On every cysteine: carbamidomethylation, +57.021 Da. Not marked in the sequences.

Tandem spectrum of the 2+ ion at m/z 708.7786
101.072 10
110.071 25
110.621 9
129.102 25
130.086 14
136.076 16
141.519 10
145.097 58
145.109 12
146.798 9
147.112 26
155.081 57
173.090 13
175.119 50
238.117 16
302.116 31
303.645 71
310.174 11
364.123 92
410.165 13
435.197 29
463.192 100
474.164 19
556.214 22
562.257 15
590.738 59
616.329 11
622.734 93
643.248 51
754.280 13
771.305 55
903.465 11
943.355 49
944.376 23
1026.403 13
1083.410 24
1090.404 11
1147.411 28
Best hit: not identified

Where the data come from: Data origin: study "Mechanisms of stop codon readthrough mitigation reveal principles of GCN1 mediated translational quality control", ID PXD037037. The study covers Caenorhabditis elegans and Homo sapiens. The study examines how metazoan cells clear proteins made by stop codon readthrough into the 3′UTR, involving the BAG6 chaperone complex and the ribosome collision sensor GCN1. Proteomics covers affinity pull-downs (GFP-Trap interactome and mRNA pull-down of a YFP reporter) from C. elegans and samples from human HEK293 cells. Proteolysis: trypsin. Fragmentation: HCD; instrument: Q Exactive HF.